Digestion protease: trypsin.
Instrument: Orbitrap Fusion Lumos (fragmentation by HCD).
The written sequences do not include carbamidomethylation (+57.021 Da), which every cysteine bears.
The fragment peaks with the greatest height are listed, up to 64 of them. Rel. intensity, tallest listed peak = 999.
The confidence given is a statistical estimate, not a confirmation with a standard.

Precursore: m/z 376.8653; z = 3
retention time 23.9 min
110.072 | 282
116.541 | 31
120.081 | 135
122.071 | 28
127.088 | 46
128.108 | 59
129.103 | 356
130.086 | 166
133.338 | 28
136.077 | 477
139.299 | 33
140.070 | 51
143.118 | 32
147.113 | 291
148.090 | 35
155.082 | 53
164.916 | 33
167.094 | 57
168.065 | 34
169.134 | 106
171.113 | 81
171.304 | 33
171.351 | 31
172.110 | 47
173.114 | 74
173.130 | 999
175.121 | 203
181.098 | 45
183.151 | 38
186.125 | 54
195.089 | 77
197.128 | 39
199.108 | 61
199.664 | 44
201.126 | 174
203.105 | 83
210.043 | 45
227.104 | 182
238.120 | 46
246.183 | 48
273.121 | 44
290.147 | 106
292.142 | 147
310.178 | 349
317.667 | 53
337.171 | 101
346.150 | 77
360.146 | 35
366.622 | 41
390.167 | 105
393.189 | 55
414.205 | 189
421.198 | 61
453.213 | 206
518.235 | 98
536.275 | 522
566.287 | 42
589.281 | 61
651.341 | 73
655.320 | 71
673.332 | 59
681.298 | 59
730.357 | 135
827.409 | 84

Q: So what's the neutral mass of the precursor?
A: M = (m/z − 1.00728) × 3 = 1127.574 Da.

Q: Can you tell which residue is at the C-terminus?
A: Residue: lysine (K).

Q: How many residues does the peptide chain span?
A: Its length is 10 residues.

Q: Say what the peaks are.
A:
ion	m/z
imm. H	110.072
internal-PG-CO	127.088
y1-H2O+	129.103
y1-NH3+	130.086
imm. Y	136.077
y1+	147.113
internal-PG	155.082
internal-GH-CO	167.094
internal-TP-CO	171.113
a2+	173.130
internal-TP-H2O	181.098
internal-GH	195.089
internal-TP	199.108
b2+	201.126
internal-PE	227.104
internal-PGH	292.142
y2+	310.178
y5++	337.171
internal-PEY	390.167
internal-TPGH	393.189
y7++	414.205
internal-PGHPE	518.235
y4+	536.275
y5-H2O+	655.320
y5+	673.332
y6+	730.357
y7+	827.409

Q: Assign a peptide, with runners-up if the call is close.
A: SLTPGHPEYK, 99%

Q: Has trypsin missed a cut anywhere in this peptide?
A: Zero missed sites.